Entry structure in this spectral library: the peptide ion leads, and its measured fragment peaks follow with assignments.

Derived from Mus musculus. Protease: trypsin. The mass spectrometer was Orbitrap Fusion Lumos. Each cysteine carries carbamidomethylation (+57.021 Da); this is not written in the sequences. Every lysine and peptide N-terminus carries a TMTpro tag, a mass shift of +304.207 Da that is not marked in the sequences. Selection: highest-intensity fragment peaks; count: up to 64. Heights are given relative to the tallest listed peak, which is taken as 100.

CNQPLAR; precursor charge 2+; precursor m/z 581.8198
[
> (110.07 4)
> (112.09 2) = R-NH3 immonium
> (116.07 2)
> (148.86 3)
> (148.88 1)
> (158.09 4) = y1-NH3
> (175.12 21) = y1
> (183.15 4)
> (186.12 2)
> (211.14 3)
> (226.08 2)
> (229.13 3) = y2-NH3
> (230.17 6)
> (232.18 2)
> (243.11 3)
> (246.16 2) = y2
> (282.18 3) = internal PLA
> (290.15 4)
> (294.18 1)
> (298.66 4)
> (305.21 9) = cleaved tag
> (323.22 4)
> (342.21 2) = y3-NH3
> (345.66 2)
> (354.18 4)
> (388.29 4)
> (396.26 2)
> (418.30 2)
> (439.27 7) = y4-NH3
> (441.19 2)
> (442.27 2)
> (449.27 4)
> (451.32 5)
> (456.29 10) = y4
> (465.24 6) = b1
> (508.34 4)
> (520.30 5)
> (530.19 3)
> (535.20 1)
> (551.22 2)
> (567.32 2) = y5-NH3
> (572.86 2)
> (579.29 5) = b2
> (584.35 2) = y5
> (596.31 3)
> (649.35 4)
> (679.35 4) = a3
> (681.37 3) = y6-NH3
> (698.39 3) = y6
> (706.37 2)
> (707.34 13) = b3
> (730.34 2)
> (858.42 1)
> (915.44 2)
> (916.50 2)
> (933.47 4)
> (985.47 6)
> (987.48 3)
> (988.48 7)
> (990.49 9)
> (1002.49 36)
> (1006.51 100)
> (1031.49 3)
> (1034.50 6)
]
ID confidence: confident, 99%

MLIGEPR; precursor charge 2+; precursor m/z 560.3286
[
> (110.07 21)
> (112.09 3) = R-NH3 immonium
> (115.09 6)
> (120.08 10)
> (123.12 6)
> (136.08 7)
> (140.08 8)
> (158.09 12) = y1-NH3
> (159.06 12)
> (175.12 36) = y1
> (178.09 3)
> (212.14 3)
> (230.17 19)
> (232.18 6)
> (235.12 5)
> (254.16 3) = y2-H2O
> (255.14 30) = y2-NH3
> (272.17 100) = y2
> (305.21 30) = cleaved tag
> (323.22 13)
> (348.26 4)
> (360.16 33)
> (362.24 4)
> (363.26 5)
> (367.27 5)
> (376.25 5)
> (388.11 6)
> (388.29 10)
> (390.30 9)
> (408.26 6) = a1
> (418.30 17)
> (427.30 5)
> (436.25 23) = b1
> (442.22 5)
> (451.32 20)
> (458.24 4) = y4
> (461.30 6)
> (475.32 5)
> (521.35 4) = a2
> (549.34 21) = b2
> (569.30 9)
> (571.32 3) = y5
> (588.38 4)
> (608.30 5)
> (662.42 7) = b3
> (686.40 4)
> (687.40 7)
> (700.47 4)
> (719.44 13) = b4
> (721.39 4)
> (815.44 3)
> (820.49 5) = a5
> (848.49 9) = b5
> (890.49 5)
> (945.50 7)
> (947.51 11)
> (959.52 27)
> (959.57 4)
> (960.57 4)
> (962.52 44)
> (962.58 8)
> (963.59 9)
> (964.53 62)
> (964.59 18)
]
ID confidence: confident, 99%

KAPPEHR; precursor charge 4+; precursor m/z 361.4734
[
> (110.07 1)
> (110.07 24) = H immonium
> (112.08 2)
> (112.09 2) = R-NH3 immonium
> (115.09 2)
> (116.07 2)
> (120.07 2)
> (155.09 4)
> (156.08 3)
> (157.11 2) = y1-H2O
> (158.04 2)
> (158.09 5) = y1-NH3
> (173.15 5)
> (175.12 23) = y1
> (178.17 1)
> (194.65 9)
> (221.10 4)
> (222.16 2)
> (230.17 14)
> (248.19 4)
> (249.10 6)
> (252.14 4)
> (267.11 4)
> (277.14 3)
> (295.15 5) = y2-NH3
> (304.23 2)
> (305.21 100) = cleaved tag
> (312.18 20) = y2
> (322.24 7)
> (323.22 5)
> (364.16 2) = internal PEH
> (376.25 2)
> (388.29 31)
> (394.25 3)
> (405.31 2)
> (406.18 1)
> (423.21 3) = y3-H2O
> (441.22 4) = y3
> (451.32 68)
> (461.30 2)
> (473.30 1)
> (478.24 2)
> (490.33 2)
> (507.36 3)
> (534.36 3)
> (538.27 22) = y4
> (548.37 33)
> (552.39 3)
> (567.33 3)
> (577.38 4)
> (579.39 2)
> (580.39 4)
> (581.39 4)
> (582.40 10)
> (623.43 5)
> (625.44 5)
> (635.32 2) = y5
> (651.43 2)
> (652.43 2)
> (653.43 5)
> (709.52 19) = a1
> (737.52 37) = b1
> (780.56 17) = a2
> (808.55 16) = b2
]
ID confidence: confident, 99%

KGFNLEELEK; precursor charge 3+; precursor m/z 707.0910
[
> (110.07 14)
> (120.08 24) = F immonium
> (136.08 12)
> (155.08 15)
> (159.09 6)
> (175.12 14)
> (226.12 9)
> (230.17 51)
> (232.18 11)
> (270.07 8)
> (295.14 8)
> (305.21 37) = cleaved tag
> (313.15 5)
> (323.22 18)
> (327.09 7)
> (378.27 6)
> (388.29 19)
> (390.30 6)
> (406.26 33)
> (418.30 10)
> (451.32 88) = y1
> (491.35 7)
> (508.34 6)
> (519.35 27)
> (522.36 9)
> (534.36 23)
> (548.37 9)
> (564.40 9)
> (570.87 5)
> (579.38 7)
> (580.36 8) = y2
> (584.87 6) = b5²⁺
> (632.43 34)
> (647.44 16)
> (649.39 9) = b6²⁺
> (676.43 26)
> (693.44 9) = y3
> (702.46 6)
> (703.47 41)
> (711.44 6)
> (713.91 8) = b7²⁺
> (718.48 15)
> (720.36 6)
> (782.47 5)
> (816.43 9)
> (816.55 21)
> (822.49 6) = y4
> (831.56 11)
> (889.58 5)
> (899.59 6)
> (944.64 6)
> (951.53 7) = y5
> (987.64 7)
> (1055.65 25) = b4
> (1120.73 5)
> (1192.63 43)
> (1193.77 100)
> (1257.77 28)
> (1348.75 21)
> (1349.90 61)
> (1412.87 34)
> (1807.01 6)
> (1808.01 14)
> (1963.13 17)
]
ID confidence: confident, 99%